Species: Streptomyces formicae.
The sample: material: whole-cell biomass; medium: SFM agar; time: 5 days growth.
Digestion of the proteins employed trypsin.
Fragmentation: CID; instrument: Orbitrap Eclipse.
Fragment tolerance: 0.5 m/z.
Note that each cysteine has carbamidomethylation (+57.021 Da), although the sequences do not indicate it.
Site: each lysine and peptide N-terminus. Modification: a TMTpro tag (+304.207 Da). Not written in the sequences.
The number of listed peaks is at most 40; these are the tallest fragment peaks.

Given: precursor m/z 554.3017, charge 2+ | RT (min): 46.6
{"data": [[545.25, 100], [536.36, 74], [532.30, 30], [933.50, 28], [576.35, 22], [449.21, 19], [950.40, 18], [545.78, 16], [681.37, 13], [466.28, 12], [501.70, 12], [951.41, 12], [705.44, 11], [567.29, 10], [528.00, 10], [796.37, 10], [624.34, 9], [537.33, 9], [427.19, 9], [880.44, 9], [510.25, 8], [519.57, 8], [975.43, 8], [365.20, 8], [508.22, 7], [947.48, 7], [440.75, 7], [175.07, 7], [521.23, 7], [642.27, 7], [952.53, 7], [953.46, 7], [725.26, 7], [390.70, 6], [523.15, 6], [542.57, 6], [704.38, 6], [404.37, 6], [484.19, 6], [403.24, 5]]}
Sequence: VGDEIDR, very likely, 95%
Molecular formula: C40[13C]7H79N11[15N]2O17; Theoretical neutral mass: 1106.5892 Da; From protein: UvrABC system protein B (uvrB, A0A291Q5Z6); Location: 172-178; Order not shown by the fragments: G2-D3, I5-D6
Matched peaks: 545.25 p-H2O++; 532.30 y4; 933.50 b6; 576.35 b3; 705.44 b4; 175.07 y1; 704.38 y6; 404.37 b1; 403.24 y3